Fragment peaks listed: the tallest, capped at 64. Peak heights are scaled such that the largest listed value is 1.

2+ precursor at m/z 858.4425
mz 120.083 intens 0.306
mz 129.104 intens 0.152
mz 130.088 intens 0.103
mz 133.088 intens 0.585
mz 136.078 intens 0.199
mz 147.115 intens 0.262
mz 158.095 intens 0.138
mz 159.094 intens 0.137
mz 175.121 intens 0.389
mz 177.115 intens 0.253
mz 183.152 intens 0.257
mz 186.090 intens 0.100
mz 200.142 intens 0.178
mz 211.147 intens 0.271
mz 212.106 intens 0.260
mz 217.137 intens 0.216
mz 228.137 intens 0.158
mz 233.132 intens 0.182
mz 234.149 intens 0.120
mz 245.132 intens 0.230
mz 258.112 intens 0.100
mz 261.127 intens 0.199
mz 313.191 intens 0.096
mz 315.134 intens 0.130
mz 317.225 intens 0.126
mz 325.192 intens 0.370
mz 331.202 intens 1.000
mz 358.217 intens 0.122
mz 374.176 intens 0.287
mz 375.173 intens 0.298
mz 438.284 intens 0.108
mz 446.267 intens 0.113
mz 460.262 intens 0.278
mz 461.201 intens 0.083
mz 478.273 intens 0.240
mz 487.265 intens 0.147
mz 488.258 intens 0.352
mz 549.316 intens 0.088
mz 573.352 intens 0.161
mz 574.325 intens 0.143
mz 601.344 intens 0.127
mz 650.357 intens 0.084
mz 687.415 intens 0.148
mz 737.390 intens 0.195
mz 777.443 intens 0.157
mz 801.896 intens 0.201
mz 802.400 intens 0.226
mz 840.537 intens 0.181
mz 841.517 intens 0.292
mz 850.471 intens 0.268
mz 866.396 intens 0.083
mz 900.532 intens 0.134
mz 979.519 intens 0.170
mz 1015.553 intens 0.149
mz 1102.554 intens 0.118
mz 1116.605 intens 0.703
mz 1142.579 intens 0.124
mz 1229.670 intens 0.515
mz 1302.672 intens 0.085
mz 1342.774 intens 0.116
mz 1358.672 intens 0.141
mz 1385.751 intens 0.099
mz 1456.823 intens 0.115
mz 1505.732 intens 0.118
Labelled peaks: 147.115 (y1) | 234.149 (y2) | 331.202 (y3) | 478.273 (y4) | 549.316 (y5) | 650.357 (y6) | 737.390 (y7) | 850.471 (y8) | 979.519 (y9) | 1142.579 (y10) | 1358.672 (y12) | 1505.732 (y13) | 801.896 (y14++) | 211.147 (b2) | 358.217 (b3) | 487.265 (b4) | 866.396 (b7) | 129.104 (y1-H2O) | 130.088 (y1-NH3) | 313.191 (y3-H2O) | 460.262 (y4-H2O) | 183.152 (a2) | 374.176 (int(PFE)) | 120.083 (imm F) | 136.078 (imm Y) | 802.400 (y14++ iso1)
Leading candidate: LPFESYELSTAFPSK, 0.99
Modifications: none
Chemical formula: C81H118N16O25
Monoisotopic mass: 1714.8454 Da
Backbone bonds with an ion: 14 of 14
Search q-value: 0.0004
Measured neutral mass: 1714.870 Da
Order taken from the database: none
Likely interfering peptide: YPNLITDNVLQEGIK/2 at m/z 858.97, with 261.127 (b2) | 375.173 (b3) | 446.267 (y4) | 488.258 (b4) | 574.325 (y5) | 601.344 (b5) | 687.415 (y6) | 1015.553 (y9) | 1116.605 (y10) | 1342.774 (y12) | 1456.823 (y13)

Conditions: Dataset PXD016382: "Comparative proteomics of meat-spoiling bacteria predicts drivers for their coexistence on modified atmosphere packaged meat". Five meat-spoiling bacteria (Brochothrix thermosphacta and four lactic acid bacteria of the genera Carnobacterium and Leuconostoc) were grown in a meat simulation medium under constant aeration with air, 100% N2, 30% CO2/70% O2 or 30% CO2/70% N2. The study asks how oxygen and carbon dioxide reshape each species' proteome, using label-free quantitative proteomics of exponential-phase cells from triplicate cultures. Conditions of this sample: material: bacterial cells; medium: meat simulation medium; time: exponential growth phase. The sample was digested using trypsin. Measured on Q Exactive HF-X (HCD).